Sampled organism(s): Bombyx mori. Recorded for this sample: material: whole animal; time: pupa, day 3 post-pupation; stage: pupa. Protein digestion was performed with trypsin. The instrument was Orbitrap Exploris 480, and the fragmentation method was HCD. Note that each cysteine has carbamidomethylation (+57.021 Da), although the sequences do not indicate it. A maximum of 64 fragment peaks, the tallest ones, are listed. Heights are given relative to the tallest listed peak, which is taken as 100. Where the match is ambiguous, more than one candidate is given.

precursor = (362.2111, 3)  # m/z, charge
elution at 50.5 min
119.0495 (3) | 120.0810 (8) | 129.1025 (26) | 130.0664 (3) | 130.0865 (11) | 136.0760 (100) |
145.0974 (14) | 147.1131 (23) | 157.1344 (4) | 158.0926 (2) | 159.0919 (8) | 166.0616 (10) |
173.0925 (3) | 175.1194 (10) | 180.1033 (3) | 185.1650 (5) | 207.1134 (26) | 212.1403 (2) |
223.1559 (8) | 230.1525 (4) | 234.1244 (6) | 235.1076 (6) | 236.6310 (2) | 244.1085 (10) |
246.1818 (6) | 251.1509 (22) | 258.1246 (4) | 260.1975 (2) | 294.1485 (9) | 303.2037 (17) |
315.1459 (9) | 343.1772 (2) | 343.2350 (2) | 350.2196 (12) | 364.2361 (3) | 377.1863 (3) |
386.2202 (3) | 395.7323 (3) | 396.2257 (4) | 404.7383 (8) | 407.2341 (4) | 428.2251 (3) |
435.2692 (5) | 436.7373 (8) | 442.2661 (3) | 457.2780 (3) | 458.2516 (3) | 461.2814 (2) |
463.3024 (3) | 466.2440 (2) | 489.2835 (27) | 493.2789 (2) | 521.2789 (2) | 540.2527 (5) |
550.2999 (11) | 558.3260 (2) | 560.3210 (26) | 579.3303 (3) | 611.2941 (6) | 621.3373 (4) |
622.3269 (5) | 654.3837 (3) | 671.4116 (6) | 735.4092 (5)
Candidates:
- VIHLTNLM[Oxidation]K [0.99]
Elemental formula: C48H85N13O13S
Mass error: +0.4 ppm
Explained intensity: 27%
Backbone bonds with an ion: 8 of 8
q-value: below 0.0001
Observed mass: 1083.611 Da
Order taken from the database: none
What each peak is: y1-H2O (129.10); y1 (147.11); b3 (350.22); y1-NH3 (130.09); y2 (294.15); y7²⁺ (436.74); y7-CH4SO²⁺ (404.74); y6-CH4SO (671.41); y6 (735.41); y5 (622.33); a2 (185.17); y3 (407.23); y2-CH4SO (230.15); y7-NH3²⁺ (428.23); y4-CH4SO (457.28); b4 (463.30); y8²⁺ (493.28); y3-CH4SO (343.24); y5-CH4SO (558.33); y4 (521.28); y8-CH4SO²⁺ (461.28)